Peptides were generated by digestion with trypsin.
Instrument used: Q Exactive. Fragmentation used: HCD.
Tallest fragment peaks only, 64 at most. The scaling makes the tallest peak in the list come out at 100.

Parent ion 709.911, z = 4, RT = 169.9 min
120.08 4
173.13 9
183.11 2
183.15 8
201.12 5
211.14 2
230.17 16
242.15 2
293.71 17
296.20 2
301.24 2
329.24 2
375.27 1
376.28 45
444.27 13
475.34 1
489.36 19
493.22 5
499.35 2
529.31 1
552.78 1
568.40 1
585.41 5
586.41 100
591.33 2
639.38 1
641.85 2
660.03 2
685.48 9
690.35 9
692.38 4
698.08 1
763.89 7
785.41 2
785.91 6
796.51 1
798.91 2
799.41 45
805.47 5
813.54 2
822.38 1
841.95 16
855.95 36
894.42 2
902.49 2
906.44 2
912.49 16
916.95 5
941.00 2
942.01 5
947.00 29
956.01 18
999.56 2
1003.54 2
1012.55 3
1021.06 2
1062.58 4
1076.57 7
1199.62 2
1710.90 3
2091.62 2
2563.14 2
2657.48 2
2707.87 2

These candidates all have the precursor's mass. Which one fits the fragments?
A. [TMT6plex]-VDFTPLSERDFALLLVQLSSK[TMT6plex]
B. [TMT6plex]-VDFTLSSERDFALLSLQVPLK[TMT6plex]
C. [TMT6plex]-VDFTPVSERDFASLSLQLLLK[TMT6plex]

The answer is B.

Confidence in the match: almost certain, 99%
Fragment matches: 120.08 imm F, 173.13 int. LS-CO, 183.11 int. LS-H2O, 183.15 int. PL-CO, 201.12 int. LS, 211.14 int. PL, 230.17 intact tag, 242.15 int. LQ, 293.71 y3 2+, 301.24 a1, 329.24 b1, 376.28 y1, 444.27 b2, 489.36 y2, 568.40 y3-H2O, 586.41 y3, 591.33 b3, 685.48 y4, 690.35 b10 2+, 692.38 b4, 763.89 b11 2+, 796.51 y5-NH3, 799.41 b12 2+, 805.47 b5, 813.54 y5, 855.95 b13 2+, 912.49 b14 2+, 947.00 b15-H2O 2+, 956.01 b15 2+, 1003.54 b16-H2O 2+, 1012.55 b16 2+, 1076.57 b17 2+, 1710.90 b13